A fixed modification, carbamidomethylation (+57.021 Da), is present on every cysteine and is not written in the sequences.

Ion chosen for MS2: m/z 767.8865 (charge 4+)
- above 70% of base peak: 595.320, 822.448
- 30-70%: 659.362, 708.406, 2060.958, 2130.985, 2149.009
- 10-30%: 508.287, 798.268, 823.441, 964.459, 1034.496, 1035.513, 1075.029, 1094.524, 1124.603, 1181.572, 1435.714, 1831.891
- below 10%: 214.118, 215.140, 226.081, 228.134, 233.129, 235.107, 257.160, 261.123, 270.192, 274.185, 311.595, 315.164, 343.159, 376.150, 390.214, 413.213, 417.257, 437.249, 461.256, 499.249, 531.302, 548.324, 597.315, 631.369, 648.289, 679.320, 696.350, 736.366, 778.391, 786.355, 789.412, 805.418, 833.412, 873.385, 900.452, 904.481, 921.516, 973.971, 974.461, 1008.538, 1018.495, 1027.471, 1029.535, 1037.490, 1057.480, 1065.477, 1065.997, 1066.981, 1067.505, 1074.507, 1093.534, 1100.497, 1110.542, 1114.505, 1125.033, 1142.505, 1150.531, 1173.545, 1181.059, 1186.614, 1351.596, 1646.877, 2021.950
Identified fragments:
internal VN 214.12
internal NI 228.13
internal PY-CO 233.13
internal AY 235.11
y2-NH3 257.16
internal PY 261.12
b2 270.19
y2 274.19
internal NIS 315.16
internal PYD 376.15
b3 417.26
y3 437.25
y8^2 461.26
y4 508.29
b4 531.30
y5 595.32
y16^3 597.32
a5 631.37
b5 659.36
y6 708.41
y7-NH3 805.42
y7 822.45
b14^2 823.44
y8-NH3 904.48
y8 921.52
b17-H2O^2 964.46
y9 1008.54
b8 1034.50
b19-NH3^2 1066.00
b19^2 1074.51
b21^2 1181.06
b12 1435.71
b16 1831.89
b18 2060.96
b19-NH3 2130.99
Call: RLFNQPYDGSTRPLGENDSVNISAYVR
Estimated probability: 0.99
Other contenders: nothing close
Chemical formula: C133H206N40O44
Theoretical neutral mass: 3067.5112 Da
Precursor mass error: +1.9 ppm
Matched intensity: 65%
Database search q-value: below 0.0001
From protein: ubiquitinyl hydrolase 1 (SMACR_02643, A0A8S9A397)
Protein positions: 178-204
Observed mass: 3067.517 Da
Residues the ladder does not order: R1-L2, P6-D8, G9-T11, P13-L14, G15-E16, N17-D18, V26-R27

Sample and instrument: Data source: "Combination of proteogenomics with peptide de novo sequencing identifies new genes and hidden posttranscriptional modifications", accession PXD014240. Species of origin: Sordaria macrospora. Proteins were digested with trypsin.